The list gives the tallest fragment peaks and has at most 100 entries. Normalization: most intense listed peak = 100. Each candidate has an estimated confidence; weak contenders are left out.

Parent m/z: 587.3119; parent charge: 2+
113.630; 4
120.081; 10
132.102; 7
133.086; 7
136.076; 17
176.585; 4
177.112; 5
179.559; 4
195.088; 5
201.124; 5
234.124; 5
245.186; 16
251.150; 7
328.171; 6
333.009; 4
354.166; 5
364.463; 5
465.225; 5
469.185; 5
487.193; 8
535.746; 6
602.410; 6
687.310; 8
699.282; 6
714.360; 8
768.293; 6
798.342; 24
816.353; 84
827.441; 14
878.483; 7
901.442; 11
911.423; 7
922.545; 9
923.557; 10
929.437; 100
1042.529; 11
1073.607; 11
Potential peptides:
1. GHYEVTELLL: near certain, 99%
Mods: none
Precursor error: +1.3 ppm
Explained intensity: 68%
Bond coverage: 6 of 9
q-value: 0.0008
Source protein: Poly [ADP-ribose] polymerase tankyrase-1 (TNKS, O95271)
Residues: 413-422
Precursor neutral mass: 1172.609 Da
Assigned peaks: {"132.102": "y1", "136.076": "imm(Y)", "195.088": "b2", "201.124": "int VT", "245.186": "y2", "465.225": "b8 2+", "469.185": "b4-H2O", "487.193": "b4", "687.310": "b6", "798.342": "b7-H2O", "816.353": "b7", "901.442": "a8", "911.423": "b8-H2O", "929.437": "b8", "1042.529": "b9"}

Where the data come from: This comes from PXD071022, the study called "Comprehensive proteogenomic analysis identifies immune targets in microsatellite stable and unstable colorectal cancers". Material from Homo sapiens was analysed. Protease: none. Data were collected on Orbitrap Ascend.